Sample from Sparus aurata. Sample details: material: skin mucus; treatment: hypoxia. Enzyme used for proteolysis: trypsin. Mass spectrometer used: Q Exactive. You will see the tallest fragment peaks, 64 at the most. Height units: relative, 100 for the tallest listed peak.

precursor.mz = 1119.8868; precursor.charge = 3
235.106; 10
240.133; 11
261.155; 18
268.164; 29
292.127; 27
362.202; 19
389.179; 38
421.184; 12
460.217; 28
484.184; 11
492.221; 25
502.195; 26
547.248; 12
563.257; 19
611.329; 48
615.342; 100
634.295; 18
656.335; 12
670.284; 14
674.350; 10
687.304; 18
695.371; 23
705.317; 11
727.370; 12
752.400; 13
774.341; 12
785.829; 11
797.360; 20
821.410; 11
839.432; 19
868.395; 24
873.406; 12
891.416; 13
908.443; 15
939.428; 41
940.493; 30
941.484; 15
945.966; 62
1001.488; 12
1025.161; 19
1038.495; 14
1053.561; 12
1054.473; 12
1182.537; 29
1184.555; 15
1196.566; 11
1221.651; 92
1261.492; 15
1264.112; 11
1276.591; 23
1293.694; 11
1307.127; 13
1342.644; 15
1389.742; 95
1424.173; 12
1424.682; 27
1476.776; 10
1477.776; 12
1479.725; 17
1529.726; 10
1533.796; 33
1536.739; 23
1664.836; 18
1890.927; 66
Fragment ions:
261.155  y2 +NK
362.202  y3 +T
615.342  y6 +PGV
752.400  y7 +H
839.432  y8 +S
1053.561  y10 +IT
1221.651  y12 +PA
611.329  y12++
1389.742  y14 +PA
695.371  y14++
1476.776  y15 +S
1533.796  y16 +G
1664.836  y17 +M
1890.927  y19 +PE
945.966  y19++
1307.127  y26++
1342.644  y27++ +A
1424.173  y28++ +Y
1536.739  y30++ +PQ
674.350  b6
1001.488  y20-NH3++
268.164  b3-H2O
656.335  b6-H2O
727.370  b7-H2O
235.106  YA internal
240.133  APA internal
292.127  QY internal
389.179  PQY internal
460.217  PQYA internal
502.195  PEMGS internal
547.248  PQYAS internal
1424.682  y28++ isotope
1477.776  y15 isotope
Likeliest peptide: ATLPQYASSASVYQPEMGSPAPAITSHPGVTNK
Chance of being right: 99%
Chemical formula: C147H229N39O49S | Theoretical neutral mass: 3356.6347 Da | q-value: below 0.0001 | Protein: Oxysterol-binding protein (LOC115575913, A0A671TXE6) | Taxon: Sparus aurata